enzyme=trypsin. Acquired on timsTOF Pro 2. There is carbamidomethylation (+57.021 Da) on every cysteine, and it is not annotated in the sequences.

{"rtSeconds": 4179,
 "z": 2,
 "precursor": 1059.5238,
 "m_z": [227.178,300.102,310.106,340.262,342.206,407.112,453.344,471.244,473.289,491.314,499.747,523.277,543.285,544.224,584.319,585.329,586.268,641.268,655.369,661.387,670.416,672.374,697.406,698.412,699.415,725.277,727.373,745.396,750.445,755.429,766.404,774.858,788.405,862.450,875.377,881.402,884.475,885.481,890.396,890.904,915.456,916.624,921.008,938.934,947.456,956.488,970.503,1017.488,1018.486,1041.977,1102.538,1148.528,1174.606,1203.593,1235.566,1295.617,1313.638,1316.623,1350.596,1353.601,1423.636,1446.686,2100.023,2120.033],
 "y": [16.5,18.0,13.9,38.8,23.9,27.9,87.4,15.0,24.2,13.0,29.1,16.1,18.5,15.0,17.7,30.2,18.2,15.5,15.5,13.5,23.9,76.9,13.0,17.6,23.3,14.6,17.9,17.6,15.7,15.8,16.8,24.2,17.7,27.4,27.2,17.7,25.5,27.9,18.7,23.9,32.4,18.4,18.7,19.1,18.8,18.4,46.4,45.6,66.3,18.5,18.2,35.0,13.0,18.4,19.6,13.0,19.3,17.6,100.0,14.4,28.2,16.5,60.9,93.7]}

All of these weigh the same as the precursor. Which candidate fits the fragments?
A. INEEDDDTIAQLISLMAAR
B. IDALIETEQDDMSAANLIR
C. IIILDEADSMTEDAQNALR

C, IIILDEADSMTEDAQNALR.

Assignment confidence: 0.99
Annotation:
227.178	b2
340.262	b3
453.344	b4
471.244	internal-ILDE
473.289	y4
584.319	y5-NH3
672.374	y6
697.406	b6
750.445	b7-H2O
970.503	b9
1017.488	y9
1148.528	y10
1235.566	y11
1313.638	b12-H2O
1350.596	y12
1446.686	b13